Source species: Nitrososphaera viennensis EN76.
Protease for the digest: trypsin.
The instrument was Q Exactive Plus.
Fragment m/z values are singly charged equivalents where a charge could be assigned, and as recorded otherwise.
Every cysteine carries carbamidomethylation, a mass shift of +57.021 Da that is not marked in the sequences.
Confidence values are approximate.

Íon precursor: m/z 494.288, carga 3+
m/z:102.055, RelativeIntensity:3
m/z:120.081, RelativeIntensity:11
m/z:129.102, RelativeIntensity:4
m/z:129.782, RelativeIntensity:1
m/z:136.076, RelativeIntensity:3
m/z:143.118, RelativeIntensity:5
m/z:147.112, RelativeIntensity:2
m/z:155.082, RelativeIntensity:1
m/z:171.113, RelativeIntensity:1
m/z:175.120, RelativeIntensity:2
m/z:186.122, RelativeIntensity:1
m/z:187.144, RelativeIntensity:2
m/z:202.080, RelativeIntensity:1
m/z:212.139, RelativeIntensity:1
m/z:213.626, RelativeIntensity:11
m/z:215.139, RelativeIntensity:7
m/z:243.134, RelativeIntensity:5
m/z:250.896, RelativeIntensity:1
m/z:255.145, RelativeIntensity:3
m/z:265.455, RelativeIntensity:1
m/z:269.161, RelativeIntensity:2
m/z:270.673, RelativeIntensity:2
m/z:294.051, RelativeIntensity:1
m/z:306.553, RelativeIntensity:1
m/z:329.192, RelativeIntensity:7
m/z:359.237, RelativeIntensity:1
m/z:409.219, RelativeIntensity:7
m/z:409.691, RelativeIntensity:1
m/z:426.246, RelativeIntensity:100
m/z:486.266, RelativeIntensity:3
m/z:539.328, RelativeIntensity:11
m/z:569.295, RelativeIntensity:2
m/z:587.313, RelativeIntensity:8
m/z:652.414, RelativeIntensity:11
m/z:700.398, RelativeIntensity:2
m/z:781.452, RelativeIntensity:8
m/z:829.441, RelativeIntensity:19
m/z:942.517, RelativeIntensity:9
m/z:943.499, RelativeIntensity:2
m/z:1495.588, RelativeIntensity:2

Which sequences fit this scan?
GKGGSVTLEIIPGPR
Match probability: 99%

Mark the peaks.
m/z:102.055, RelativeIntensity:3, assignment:imm(E)
m/z:120.081, RelativeIntensity:11, assignment:unknown
m/z:129.102, RelativeIntensity:4, assignment:unknown
m/z:129.782, RelativeIntensity:1, assignment:unknown
m/z:136.076, RelativeIntensity:3, assignment:unknown
m/z:143.118, RelativeIntensity:5, assignment:unknown
m/z:147.112, RelativeIntensity:2, assignment:unknown
m/z:155.082, RelativeIntensity:1, assignment:PG internal
m/z:171.113, RelativeIntensity:1, assignment:unknown
m/z:175.120, RelativeIntensity:2, assignment:y(1)
m/z:186.122, RelativeIntensity:1, assignment:b(2)
m/z:187.144, RelativeIntensity:2, assignment:TL-CO internal
m/z:202.080, RelativeIntensity:1, assignment:GGS internal
m/z:212.139, RelativeIntensity:1, assignment:unknown
m/z:213.626, RelativeIntensity:11, assignment:y(4)^2
m/z:215.139, RelativeIntensity:7, assignment:TL internal
m/z:243.134, RelativeIntensity:5, assignment:LE internal
m/z:250.896, RelativeIntensity:1, assignment:unknown
m/z:255.145, RelativeIntensity:3, assignment:y(2)-NH3
m/z:265.455, RelativeIntensity:1, assignment:unknown
m/z:269.161, RelativeIntensity:2, assignment:unknown
m/z:270.673, RelativeIntensity:2, assignment:unknown
m/z:294.051, RelativeIntensity:1, assignment:unknown
m/z:306.553, RelativeIntensity:1, assignment:unknown
m/z:329.192, RelativeIntensity:7, assignment:y(3)
m/z:359.237, RelativeIntensity:1, assignment:unknown
m/z:409.219, RelativeIntensity:7, assignment:y(4)-NH3
m/z:409.691, RelativeIntensity:1, assignment:unknown
m/z:426.246, RelativeIntensity:100, assignment:y(4)
m/z:486.266, RelativeIntensity:3, assignment:b(6)
m/z:539.328, RelativeIntensity:11, assignment:y(5)
m/z:569.295, RelativeIntensity:2, assignment:unknown
m/z:587.313, RelativeIntensity:8, assignment:b(7)
m/z:652.414, RelativeIntensity:11, assignment:y(6)
m/z:700.398, RelativeIntensity:2, assignment:b(8)
m/z:781.452, RelativeIntensity:8, assignment:y(7)
m/z:829.441, RelativeIntensity:19, assignment:b(9)
m/z:942.517, RelativeIntensity:9, assignment:b(10)
m/z:943.499, RelativeIntensity:2, assignment:unknown
m/z:1495.588, RelativeIntensity:2, assignment:unknown

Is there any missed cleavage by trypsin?
1 missed, following K2.

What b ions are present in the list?
b2, b6, b7, b8, b9 and b10.

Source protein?
Small ribosomal subunit protein uS5 (rps5p, A0A060HQ02), residues 141 to 155.

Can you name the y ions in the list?
y1, y3, y4, y5, y6 and y7.